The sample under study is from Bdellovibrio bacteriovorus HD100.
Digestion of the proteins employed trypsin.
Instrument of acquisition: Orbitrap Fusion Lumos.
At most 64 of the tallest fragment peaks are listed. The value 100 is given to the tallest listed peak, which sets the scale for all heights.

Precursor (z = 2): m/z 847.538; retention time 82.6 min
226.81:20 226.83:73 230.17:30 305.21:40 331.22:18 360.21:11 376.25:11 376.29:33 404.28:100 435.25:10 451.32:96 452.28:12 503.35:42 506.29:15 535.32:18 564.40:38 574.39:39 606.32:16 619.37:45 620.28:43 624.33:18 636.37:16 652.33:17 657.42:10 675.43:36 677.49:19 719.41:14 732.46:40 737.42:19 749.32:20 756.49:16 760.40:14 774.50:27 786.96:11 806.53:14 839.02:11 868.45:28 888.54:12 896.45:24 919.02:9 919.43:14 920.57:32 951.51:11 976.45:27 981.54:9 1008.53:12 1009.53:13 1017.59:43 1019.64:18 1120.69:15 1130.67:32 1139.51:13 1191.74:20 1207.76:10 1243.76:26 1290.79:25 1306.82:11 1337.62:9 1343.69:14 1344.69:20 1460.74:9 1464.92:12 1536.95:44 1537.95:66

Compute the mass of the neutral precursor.
The m/z less the proton mass (1.00728), all multiplied by 2, is 1693.061 Da.

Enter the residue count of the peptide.
The peptide has 10 residues.

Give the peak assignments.
- y1, 451.32
- y2, 564.40
- y3, 677.49
- y4, 806.53
- y5, 920.57
- y6, 1019.64
- y7, 1120.69
- y9, 1290.79
- b1, 404.28
- b2, 503.35
- b3, 574.39
- b4, 675.43
- b5, 774.50
- b6, 888.54
- b7, 1017.59
- b8, 1130.67
- b9, 1243.76
- b4-H2O, 657.42
- b5-H2O, 756.49
- a1, 376.29
- precursor-NH3++, 839.02
- tag ion, 305.21

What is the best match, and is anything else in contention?
1. (tmtpro)-VVATVNELIK(tmtpro), 99%

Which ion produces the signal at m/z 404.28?
The signal at m/z 404.28 corresponds to b1, namely the first residue (V), charge 1+.